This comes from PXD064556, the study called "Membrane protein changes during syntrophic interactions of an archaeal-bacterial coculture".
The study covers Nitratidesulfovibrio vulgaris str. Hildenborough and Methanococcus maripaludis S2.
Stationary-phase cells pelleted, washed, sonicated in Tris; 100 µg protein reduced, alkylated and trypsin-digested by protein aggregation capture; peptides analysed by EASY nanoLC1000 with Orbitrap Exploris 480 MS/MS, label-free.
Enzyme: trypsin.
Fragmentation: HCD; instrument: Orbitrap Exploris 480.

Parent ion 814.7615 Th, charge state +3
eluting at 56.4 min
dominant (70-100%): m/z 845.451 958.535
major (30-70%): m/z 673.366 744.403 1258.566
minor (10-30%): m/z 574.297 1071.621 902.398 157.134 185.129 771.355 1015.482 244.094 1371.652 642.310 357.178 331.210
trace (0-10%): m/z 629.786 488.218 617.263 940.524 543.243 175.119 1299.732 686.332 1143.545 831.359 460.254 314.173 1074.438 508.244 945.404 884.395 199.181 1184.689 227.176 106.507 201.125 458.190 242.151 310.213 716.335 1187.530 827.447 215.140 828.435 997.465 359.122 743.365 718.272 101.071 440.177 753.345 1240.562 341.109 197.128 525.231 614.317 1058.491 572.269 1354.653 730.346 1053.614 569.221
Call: ALEGGDVEMLQDLILTAVNEGVR
Est. probability: 99%
Molecular formula: C104H176N28O37S
Precursor mass error: +6.3 ppm
Backbone bonds with an ion: 18 of 22
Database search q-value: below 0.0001
Protein match: Nucleoid-associated protein DVU_3199 (DVU_3199, Q725L4)
Residues: 58-80
Organism: Nitratidesulfovibrio vulgaris
Neutral mass: 2441.263 Da
Order not fixed by the main ion series: A1-L2, G4-D6, G21-V22
Peak assignments:
101.071	immonium Q
157.134	a2
175.119	y1
185.129	b2
197.128	int(LT-H2O)
199.181	int(LI-CO)
215.140	int(LT)
227.176	int(LI)
242.151	int(LQ)
244.094	int(QD)
314.173	b3
331.210	y3
357.178	int(LQD)
359.122	int(EGGD)
460.254	y4
488.218	int(MLQD)
525.231	b6-H2O
543.243	b6
574.297	y5
614.317	a7
642.310	b7
673.366	y6
743.365	a8
744.403	y7
753.345	b8-H2O
771.355	b8
827.447	y8-H2O
845.451	y8
902.398	b9
940.524	y9-H2O
958.535	y9
997.465	b10-H2O
1015.482	b10
1053.614	y10-H2O
1071.621	y10
1143.545	b11
1240.562	b12-H2O
1258.566	b12
1299.732	y12
1371.652	b13